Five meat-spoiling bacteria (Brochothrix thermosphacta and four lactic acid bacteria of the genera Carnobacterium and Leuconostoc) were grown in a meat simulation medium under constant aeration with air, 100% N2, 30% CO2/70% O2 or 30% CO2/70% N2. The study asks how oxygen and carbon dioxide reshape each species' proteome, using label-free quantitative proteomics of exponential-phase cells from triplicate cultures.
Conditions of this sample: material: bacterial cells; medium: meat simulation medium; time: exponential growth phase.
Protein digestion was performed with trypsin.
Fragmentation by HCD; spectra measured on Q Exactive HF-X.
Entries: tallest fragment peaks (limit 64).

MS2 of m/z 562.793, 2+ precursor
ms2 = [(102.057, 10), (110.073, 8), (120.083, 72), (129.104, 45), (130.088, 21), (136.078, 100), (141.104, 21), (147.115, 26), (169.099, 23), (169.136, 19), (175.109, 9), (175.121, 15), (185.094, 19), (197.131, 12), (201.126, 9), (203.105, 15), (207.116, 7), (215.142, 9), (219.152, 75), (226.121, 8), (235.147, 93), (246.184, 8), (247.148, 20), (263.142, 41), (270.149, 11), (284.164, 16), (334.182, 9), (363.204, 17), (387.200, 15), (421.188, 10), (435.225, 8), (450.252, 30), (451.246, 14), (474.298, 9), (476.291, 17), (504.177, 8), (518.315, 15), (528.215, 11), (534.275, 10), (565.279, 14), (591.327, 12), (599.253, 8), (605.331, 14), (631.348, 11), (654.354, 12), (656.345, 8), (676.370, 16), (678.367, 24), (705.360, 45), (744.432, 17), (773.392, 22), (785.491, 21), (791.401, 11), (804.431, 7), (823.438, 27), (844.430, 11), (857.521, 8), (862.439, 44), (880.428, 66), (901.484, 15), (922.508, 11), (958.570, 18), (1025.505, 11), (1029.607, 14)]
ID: VYAW[+15.9949]DDIVK, probability 0.60
Neutral mass: 1123.571 Da
Assigned peaks: 136.078 is immonium Y | 235.147 is a2 | 129.104 is y1-H2O | 862.439 is y7 | 263.142 is b2 | 147.115 is y1 | 773.392 is y6-H2O | 130.088 is y1-NH3 | 387.200 is y6-H2O++ | 1025.505 is y8 | 844.430 is y7-H2O | 791.401 is y6 | 474.298 is y4 | 334.182 is b3 | 504.177 is AW[+15.9949]DD internal | 246.184 is y2